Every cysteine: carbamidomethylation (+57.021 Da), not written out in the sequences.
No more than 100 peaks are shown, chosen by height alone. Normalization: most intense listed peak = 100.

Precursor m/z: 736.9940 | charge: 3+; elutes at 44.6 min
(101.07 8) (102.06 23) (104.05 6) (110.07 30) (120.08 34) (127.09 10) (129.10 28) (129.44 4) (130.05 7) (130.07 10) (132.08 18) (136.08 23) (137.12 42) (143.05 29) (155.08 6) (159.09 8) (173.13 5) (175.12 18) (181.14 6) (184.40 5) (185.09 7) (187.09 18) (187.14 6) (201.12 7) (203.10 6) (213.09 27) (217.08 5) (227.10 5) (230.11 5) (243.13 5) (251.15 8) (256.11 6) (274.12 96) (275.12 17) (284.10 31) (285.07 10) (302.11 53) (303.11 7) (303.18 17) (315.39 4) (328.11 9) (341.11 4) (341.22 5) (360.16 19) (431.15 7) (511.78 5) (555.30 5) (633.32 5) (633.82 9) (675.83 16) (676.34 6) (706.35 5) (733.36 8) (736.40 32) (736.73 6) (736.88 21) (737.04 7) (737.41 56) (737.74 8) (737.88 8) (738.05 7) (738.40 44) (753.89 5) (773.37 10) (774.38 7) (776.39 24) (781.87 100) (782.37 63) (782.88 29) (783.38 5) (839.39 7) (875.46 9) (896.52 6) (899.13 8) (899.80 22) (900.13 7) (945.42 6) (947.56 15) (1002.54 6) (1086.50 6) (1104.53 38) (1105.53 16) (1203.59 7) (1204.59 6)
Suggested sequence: DWETDPDFVNDVSEKEQR
How sure: 0.99
Modified residues: none
Chemical formula: C94H137N25O37
Calculated monoisotopic mass: 2207.9607 Da
Precursor mass error: -0.2 ppm
Share of listed intensity explained: 54%
Protein match: Src substrate cortactin (CTTN, Q14247)
Protein's organism: Homo sapiens
Measured neutral mass: 2207.960 Da
Ion assignments:
  101.07 imm(Q)
  102.06 imm(E)
  120.08 imm(F)
  159.09 imm(W)
  175.12 y1
  185.09 internal DP-CO
  213.09 internal DP
  217.08 internal TD
  274.12 a2
  275.12 a2+i
  284.10 b2-H2O
  302.11 b2
  303.11 b2+i
  303.18 y2
  328.11 internal DPD
  360.16 internal PDF
  431.15 b3
  675.83 y11^2
  733.36 y12^2
  773.37 y13-NH3^2
  776.39 y6
  781.87 y13^2
  782.37 y13^2+i
  782.88 y13^2+2i
  783.38 y13^2+3i
  839.39 y14^2
  875.46 y7
  945.42 y16-H2O^2
  1086.50 y9-H2O
  1104.53 y9
  1105.53 y9+i
  1203.59 y10
  1204.59 y10+i

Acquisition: The sample originates from Homo sapiens. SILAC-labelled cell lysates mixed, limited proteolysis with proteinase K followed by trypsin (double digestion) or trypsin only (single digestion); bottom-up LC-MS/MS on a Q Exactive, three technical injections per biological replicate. Peptides were fragmented with HCD.